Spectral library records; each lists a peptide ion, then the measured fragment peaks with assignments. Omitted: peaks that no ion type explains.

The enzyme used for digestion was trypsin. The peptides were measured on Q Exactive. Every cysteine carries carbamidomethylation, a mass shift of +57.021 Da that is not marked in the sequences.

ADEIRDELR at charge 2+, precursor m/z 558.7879
(102.054,0.07) <imm(E)>
(112.088,0.07) <imm(R-NH3)>
(158.093,0.08) <y1-NH3>
(159.077,0.07) <a2>
(175.120,0.36) <y1>
(187.072,0.17) <b2>
(217.082,0.03) <internal-DE-CO>
(245.078,0.06) <internal-DE>
(271.177,0.04) <y2-NH3>
(288.204,0.42) <y2>
(316.115,0.10) <b3>
(399.235,0.03) <y3-H2O>
(417.248,0.13) <y3>
(514.266,0.10) <y4-H2O>
(532.274,0.14) <y4>
(585.301,0.04) <b5>
(671.350,0.15) <y5-NH3>
(700.328,0.12) <b6>
(784.433,0.08) <y6-NH3>
(801.375,0.14) <a7>
(801.459,0.39) <y6>
(829.374,0.25) <b7>
(912.491,0.07) <y7-H2O>
(930.503,0.42) <y7>
(942.458,0.03) <b8>
(1116.566,1.00) <prec>
Match probability: 99%

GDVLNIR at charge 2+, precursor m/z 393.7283
(145.061,0.08) <a2>
(158.093,0.06) <y1-NH3>
(173.056,0.09) <b2>
(175.120,0.42) <y1>
(185.166,0.15) <internal-VL-CO>
(200.140,0.19) <internal-LN-CO>
(213.161,0.03) <internal-VL>
(228.135,0.23) <internal-LN>
(271.177,0.08) <y2-NH3>
(272.125,0.03) <b3>
(288.203,0.10) <y2>
(402.246,0.55) <y3>
(498.304,0.03) <y4-NH3>
(515.332,1.00) <y4>
(614.399,0.23) <y5>
Match probability: 99%

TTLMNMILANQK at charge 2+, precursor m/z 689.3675
(129.102,0.77) <y1-H2O>
(130.086,0.78) <y1-NH3>
(175.108,0.20) <a2>
(185.093,1.00) <b2-H2O>
(203.102,0.30) <b2>
(243.109,0.18) <internal-NQ>
(246.091,0.63) <internal-MN>
(258.142,0.17) <y2-NH3>
(275.171,0.23) <y2>
(298.176,0.65) <b3-H2O>
(316.187,0.19) <b3>
(359.174,0.55) <internal-LMN>
(372.186,0.15) <y3-NH3>
(377.130,0.16) <internal-MNM>
(389.214,0.47) <y3>
(460.251,0.27) <y4>
(573.338,0.26) <y5>
Match probability: 99%

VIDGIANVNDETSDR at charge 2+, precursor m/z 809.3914
(175.119,0.52) <y1>
(185.165,0.99) <a2>
(213.160,0.19) <b2>
(286.140,0.16) <internal-IDG>
(385.209,0.10) <b4>
(607.268,0.26) <y5>
(836.336,0.20) <y7>
(1120.483,1.00) <y10>
(1405.602,0.45) <y13>
Match probability: 99%

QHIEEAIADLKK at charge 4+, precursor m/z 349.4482
(102.056,0.23) <imm(E)>
(110.072,0.15) <imm(H)>
(129.103,1.00) <y1-H2O>
(130.087,0.13) <y1-NH3>
(147.113,0.16) <y1>
(157.134,0.20) <internal-AI-CO>
(185.129,0.06) <internal-AI>
(187.072,0.04) <internal-AD>
(242.187,0.14) <internal-LK>
(248.114,0.08) <b2-H2O>
(249.098,0.94) <b2-NH3>
(266.126,0.07) <b2>
(275.209,0.18) <y2>
(287.682,0.06) <y5²⁺>
(300.156,0.05) <internal-IAD>
(362.183,0.25) <b3-NH3>
(379.205,0.05) <b3>
(388.292,0.24) <y3>
(491.227,0.16) <b4-NH3>
(503.321,0.11) <y4>
(574.358,0.33) <y5>
(620.268,0.12) <b5-NH3>
(687.439,0.05) <y6>
(691.307,0.03) <b6-NH3>
Match probability: 99%